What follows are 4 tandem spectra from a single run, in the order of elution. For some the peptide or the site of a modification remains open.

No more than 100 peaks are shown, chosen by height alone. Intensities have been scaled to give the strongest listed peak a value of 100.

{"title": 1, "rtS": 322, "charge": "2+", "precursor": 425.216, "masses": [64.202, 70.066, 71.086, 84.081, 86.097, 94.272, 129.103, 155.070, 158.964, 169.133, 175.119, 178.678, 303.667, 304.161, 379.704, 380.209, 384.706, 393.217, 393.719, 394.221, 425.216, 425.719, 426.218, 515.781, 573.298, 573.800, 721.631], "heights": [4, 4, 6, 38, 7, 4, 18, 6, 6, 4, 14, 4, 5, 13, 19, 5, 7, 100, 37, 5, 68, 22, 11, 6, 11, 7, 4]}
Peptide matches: unassigned

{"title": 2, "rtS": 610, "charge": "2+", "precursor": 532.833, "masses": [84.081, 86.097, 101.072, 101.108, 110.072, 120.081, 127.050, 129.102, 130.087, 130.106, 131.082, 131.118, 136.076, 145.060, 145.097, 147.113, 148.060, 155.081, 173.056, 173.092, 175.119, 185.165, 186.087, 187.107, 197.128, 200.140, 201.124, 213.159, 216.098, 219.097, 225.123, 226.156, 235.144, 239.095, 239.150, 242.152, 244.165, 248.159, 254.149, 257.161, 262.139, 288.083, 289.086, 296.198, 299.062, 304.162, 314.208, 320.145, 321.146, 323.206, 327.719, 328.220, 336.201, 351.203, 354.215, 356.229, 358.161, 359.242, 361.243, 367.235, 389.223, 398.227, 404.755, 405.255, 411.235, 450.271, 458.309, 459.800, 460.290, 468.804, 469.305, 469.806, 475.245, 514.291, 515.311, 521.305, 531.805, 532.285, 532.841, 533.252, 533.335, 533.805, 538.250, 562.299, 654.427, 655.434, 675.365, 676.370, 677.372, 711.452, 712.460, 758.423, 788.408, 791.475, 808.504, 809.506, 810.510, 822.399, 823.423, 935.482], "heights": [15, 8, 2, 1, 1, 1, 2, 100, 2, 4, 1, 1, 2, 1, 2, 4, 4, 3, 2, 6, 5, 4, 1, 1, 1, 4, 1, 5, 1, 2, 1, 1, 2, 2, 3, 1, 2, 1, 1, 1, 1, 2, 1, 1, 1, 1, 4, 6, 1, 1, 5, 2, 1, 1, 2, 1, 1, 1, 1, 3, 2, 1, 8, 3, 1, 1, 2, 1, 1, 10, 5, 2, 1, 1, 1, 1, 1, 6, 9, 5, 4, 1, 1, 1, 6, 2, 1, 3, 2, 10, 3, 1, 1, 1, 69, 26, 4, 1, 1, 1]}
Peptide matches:
- GAKPGPVVALR (high)
Calculated monoisotopic mass: 1063.6502 Da
Bond coverage: 7 of 10
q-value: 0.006
Peak assignments:
y1: 175.119
y3: 359.242
y4: 458.309
y6: 654.427
y6(2+): 327.719
y7: 711.452
y7(2+): 356.229
y8: 808.504
y8(2+): 404.755
y9(2+): 468.804
b3: 257.161
b4: 354.215
b5: 411.235
y8-17: 791.475
y9-17(2+): 460.290
b3-18: 239.150
b4-18: 336.201
a2: 101.072
internal GPV: 254.149
internal PVV: 296.198
internal PGPV: 351.203
internal PVVA: 367.235
internal PGPVV: 450.271
internal PGPVVA: 521.305
immonium K-17: 84.081
immonium L/I: 86.097
immonium K: 101.108
y6(2+)+i: 328.220
y8(2+)+i: 405.255
y9(2+)+i: 469.305
y9(2+)+2i: 469.806
y6+i: 655.434
y7+i: 712.460
y8+i: 809.506
y8+2i: 810.510

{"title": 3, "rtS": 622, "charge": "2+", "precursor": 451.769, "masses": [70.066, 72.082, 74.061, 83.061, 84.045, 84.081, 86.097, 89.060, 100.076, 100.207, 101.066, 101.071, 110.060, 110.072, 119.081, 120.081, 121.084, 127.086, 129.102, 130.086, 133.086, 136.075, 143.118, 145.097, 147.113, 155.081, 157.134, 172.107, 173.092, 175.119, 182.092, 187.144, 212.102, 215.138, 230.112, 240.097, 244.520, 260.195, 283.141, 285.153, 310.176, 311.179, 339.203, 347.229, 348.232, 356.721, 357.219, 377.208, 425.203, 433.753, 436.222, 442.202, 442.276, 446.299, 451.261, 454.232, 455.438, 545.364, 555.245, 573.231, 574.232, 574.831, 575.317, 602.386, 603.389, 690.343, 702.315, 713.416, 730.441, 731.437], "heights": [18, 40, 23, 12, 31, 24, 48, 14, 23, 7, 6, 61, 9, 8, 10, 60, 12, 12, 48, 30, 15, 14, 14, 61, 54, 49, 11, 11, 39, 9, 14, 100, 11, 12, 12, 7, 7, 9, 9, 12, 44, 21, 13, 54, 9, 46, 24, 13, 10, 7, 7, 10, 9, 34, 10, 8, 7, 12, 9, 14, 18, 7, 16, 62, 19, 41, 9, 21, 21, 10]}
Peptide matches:
- ATQGVVSIK (very high)
Calculated monoisotopic mass: 901.5233 Da
Bond coverage: 7 of 8
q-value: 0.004
Peak assignments:
y1: 147.113
y2: 260.195
y3: 347.229
y4: 446.299
y5: 545.364
y6: 602.386
y7: 730.441
b2: 173.092
y1-18: 129.102
y1-17: 130.086
y4-17(2+): 215.138
y7-17: 713.416
y7-18(2+): 356.721
b2-18: 155.081
b3-18: 283.141
a2: 145.097
internal TQ-18: 212.102
internal TQ: 230.112
immonium V: 72.082
immonium T: 74.061
immonium Q-17: 84.045
immonium K-17: 84.081
immonium L/I: 86.097
immonium Q: 101.071
y3+i: 348.232
y7-18(2+)+i: 357.219
y6+i: 603.389

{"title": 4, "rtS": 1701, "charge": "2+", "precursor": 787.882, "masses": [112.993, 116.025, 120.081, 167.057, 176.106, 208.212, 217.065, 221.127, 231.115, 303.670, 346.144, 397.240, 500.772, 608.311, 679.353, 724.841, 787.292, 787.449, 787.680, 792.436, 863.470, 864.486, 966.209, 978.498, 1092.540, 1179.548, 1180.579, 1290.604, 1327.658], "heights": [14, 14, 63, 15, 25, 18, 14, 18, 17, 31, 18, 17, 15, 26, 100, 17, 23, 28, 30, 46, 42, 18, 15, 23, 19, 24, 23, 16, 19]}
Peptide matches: unknown

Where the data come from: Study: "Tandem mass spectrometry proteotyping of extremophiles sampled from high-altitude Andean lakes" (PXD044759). Environmental isolates cultivated from high-altitude Andean lakes were identified by tandem mass spectrometry proteotyping and compared with 16S rRNA gene sequencing. This dataset holds the shotgun proteome of isolate SS13, a potential new genus related to Chromatiaceae/Alteromonadaceae, searched against a Rheinheimera pan-proteome and its own genome-derived database. Proteolysis was carried out with trypsin. Tandem mass spectra were obtained on Q Exactive HF.